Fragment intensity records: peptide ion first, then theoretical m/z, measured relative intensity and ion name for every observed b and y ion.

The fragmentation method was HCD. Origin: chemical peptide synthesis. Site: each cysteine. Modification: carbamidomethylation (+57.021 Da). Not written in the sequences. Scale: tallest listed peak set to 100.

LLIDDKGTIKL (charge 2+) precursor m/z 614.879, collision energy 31
BEGIN PEAKS
132.102 -> I=5 [y1]
227.175 -> I=87 [b2]
260.197 -> I=32 [y2]
340.259 -> I=3 [b3]
373.281 -> I=3 [y3]
387.740 -> I=5 [y7(2+)]
445.253 -> I=11 [y8(2+)]
455.286 -> I=3 [b4]
474.329 -> I=2 [y4]
501.795 -> I=52 [y9(2+)]
531.350 -> I=13 [y5]
549.332 -> I=5 [b10(2+)]
558.337 -> I=49 [y10(2+)]
570.313 -> I=3 [b5]
659.445 -> I=19 [y6]
698.408 -> I=2 [b6]
755.430 -> I=2 [b7]
774.472 -> I=20 [y7]
856.477 -> I=17 [b8]
889.499 -> I=70 [y8]
969.562 -> I=11 [b9]
1002.583 -> I=100 [y9]
1097.656 -> I=2 [b10]
1115.667 -> I=11 [y10]
END PEAKS

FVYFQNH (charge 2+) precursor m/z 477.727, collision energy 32
BEGIN PEAKS
156.077 -> I=62 [y1]
247.144 -> I=48 [b2]
270.120 -> I=80 [y2]
354.659 -> I=3 [y5(2+)]
398.178 -> I=33 [y3]
410.207 -> I=3 [b3]
545.247 -> I=71 [y4]
708.310 -> I=100 [y5]
807.378 -> I=12 [y6]
END PEAKS

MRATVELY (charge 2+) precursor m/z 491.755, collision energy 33
BEGIN PEAKS
182.081 -> I=45 [y1]
288.149 -> I=1 [b2]
295.165 -> I=10 [y2]
460.234 -> I=5 [b4]
559.302 -> I=13 [b5]
688.345 -> I=100 [b6]
801.429 -> I=26 [b7]
END PEAKS

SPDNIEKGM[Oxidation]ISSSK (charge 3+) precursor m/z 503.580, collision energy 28
BEGIN PEAKS
147.113 -> I=11 [y1]
185.092 -> I=28 [b2]
234.145 -> I=4 [y2]
300.119 -> I=15 [b3]
321.177 -> I=7 [y3]
363.179 -> I=2 [y7(2+)]
408.209 -> I=15 [y4]
414.162 -> I=11 [b4]
427.226 -> I=15 [y8(2+)]
491.747 -> I=37 [y9(2+)]
494.724 -> I=2 [b9(2+)]
521.293 -> I=13 [y5]
527.246 -> I=9 [b5]
548.289 -> I=35 [y10(2+)]
605.311 -> I=43 [y11(2+)]
638.298 -> I=2 [b12(2+)]
656.289 -> I=4 [b6]
662.824 -> I=100 [y12(2+)]
668.328 -> I=7 [y6]
711.351 -> I=17 [y13(2+)]
725.350 -> I=17 [y7]
853.445 -> I=4 [y8]
982.487 -> I=7 [y9]
END PEAKS